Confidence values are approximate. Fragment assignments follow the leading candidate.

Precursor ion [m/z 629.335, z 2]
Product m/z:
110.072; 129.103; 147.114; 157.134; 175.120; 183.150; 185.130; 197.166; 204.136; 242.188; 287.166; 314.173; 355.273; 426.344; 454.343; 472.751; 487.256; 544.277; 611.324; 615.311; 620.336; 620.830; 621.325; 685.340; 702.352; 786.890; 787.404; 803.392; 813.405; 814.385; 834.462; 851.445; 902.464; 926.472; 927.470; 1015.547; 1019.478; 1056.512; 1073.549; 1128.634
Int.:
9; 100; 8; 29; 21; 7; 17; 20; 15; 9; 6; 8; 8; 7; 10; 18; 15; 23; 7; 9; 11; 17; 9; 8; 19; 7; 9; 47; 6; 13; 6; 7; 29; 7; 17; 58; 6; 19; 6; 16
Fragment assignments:
mz,ion
175.120,y1 +R
472.751,y7²⁺
1073.549,y8 +E
185.130,b2 +AI
314.173,b3 +E
685.340,b6 +LEE
813.405,y6-H2O
814.385,y6-NH3
926.472,y7-H2O
927.470,y7-NH3
1056.512,y8-NH3
157.134,a2
620.336,precursor-H2O²⁺
Shortlist:
#1 AIELEENRQR	very high
Modified residues: none
Monoisotopic mass: 1256.6473 Da
Backbone bonds with an ion: 4 of 9
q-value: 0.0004
Residues the ladder does not order: A1-I2, L4-E6, N7-Q9
Another precursor seems to contribute: KILVTSAGPGEGK/2 at m/z 628.87, with y1 147.114, y2 204.136, b2 242.188, b3 355.273, b4 454.343, y5 487.256, y6 544.277, y7 615.311, y9 803.392, y10 902.464, y11 1015.547, y12 1128.634

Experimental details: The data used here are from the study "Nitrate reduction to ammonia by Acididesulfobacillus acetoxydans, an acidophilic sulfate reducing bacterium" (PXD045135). Organism of origin: Acididesulfobacillus acetoxydans. Proteins were proteolysed with trypsin. Measured on Orbitrap Exploris 480 (HCD).